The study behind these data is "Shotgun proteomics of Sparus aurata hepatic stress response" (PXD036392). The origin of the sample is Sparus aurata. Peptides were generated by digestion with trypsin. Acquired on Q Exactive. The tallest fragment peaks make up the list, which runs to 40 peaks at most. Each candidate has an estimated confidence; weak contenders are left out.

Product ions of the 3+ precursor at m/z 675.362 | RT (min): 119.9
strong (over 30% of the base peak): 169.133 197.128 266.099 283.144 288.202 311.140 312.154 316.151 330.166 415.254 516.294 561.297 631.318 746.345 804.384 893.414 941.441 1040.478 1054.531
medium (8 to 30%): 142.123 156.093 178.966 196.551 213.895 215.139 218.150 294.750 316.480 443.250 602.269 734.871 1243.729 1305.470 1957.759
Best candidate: LTDIIVSEVLHGADGTDIR
Match confidence: high, 99%
Theoretical neutral mass: 2023.0586 Da
Bonds covered: 9 of 18
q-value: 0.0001
Species: Sparus aurata
Measured neutral mass: 2023.064 Da
Order not shown by the fragments: L1-T2, V6-V9, G12-D14, G15-D17, I18-R19
Interpreted peaks: 197.128 [b(2)-H2O], 215.139 [b(2)], 288.202 [y(2)], 312.154 [b(3)-H2O], 316.151 [int VSE], 330.166 [b(3)], 415.254 [a(4)], 443.250 [b(4)], 561.297 [y(5)], 734.871 [y(14)^2], 804.384 [y(8)], 941.441 [y(9)], 1054.531 [y(10)]